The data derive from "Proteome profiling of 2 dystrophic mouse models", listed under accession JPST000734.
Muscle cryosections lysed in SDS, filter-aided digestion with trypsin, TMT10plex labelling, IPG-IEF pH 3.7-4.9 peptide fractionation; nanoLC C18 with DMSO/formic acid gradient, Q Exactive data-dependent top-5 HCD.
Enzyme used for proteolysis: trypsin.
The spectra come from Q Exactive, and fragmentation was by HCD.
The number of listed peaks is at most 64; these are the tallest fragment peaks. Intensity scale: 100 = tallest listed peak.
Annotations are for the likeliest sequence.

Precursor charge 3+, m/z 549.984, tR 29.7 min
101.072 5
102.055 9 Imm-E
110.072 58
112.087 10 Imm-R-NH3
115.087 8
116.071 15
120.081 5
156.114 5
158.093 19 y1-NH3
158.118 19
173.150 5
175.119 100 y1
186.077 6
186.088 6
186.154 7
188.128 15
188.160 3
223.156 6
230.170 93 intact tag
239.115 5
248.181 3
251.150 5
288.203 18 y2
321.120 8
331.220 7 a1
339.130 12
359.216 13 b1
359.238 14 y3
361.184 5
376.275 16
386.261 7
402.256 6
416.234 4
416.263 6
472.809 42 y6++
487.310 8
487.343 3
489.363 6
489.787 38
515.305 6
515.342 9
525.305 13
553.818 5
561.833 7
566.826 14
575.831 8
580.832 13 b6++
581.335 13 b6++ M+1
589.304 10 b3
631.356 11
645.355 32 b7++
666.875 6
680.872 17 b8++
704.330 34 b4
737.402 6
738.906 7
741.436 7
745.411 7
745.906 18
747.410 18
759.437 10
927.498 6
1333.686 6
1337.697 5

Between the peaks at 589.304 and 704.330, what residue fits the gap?
Measured gap 115.026 versus residue mass 115.027: a match to aspartate (D).

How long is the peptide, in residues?
Number of residues: 10.

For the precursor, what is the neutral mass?
1646.930 Da, calculated as (m/z − 1.00728) × 3.

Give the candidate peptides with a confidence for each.
[TMT6plex]-ETEDVK[TMT6plex]EAIR
ID confidence: confident